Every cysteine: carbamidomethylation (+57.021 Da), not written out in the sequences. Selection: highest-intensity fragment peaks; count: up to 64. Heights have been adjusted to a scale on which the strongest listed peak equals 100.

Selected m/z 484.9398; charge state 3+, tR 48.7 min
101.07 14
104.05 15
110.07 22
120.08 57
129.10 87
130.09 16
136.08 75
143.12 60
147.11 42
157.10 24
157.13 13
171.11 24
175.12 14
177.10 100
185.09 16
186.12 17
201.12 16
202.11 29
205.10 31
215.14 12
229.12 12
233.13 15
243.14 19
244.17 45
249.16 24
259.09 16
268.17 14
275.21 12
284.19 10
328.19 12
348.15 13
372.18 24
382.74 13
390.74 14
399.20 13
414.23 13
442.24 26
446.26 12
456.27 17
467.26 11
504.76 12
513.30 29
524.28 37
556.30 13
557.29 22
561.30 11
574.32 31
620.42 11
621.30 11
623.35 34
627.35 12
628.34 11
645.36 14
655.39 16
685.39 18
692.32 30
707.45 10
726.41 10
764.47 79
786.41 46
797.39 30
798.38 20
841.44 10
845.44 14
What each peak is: 101.07 imm Q, 129.10 y1-H2O, 130.09 y1-NH3, 147.11 y1, 186.12 b2, 244.17 y2, 414.23 b4, 446.26 y4, 513.30 b5, 556.30 y5-H2O, 557.29 y5-NH3, 574.32 y5, 627.35 y6-H2O, 628.34 y6-NH3, 645.36 y6, 726.41 y7-H2O, 841.44 y8
First choice: GKDLVVN[Ammonia-loss]VAQTTPK
Confidence: tentative

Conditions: Digested with trypsin. Setup: Orbitrap Exploris 480, HCD.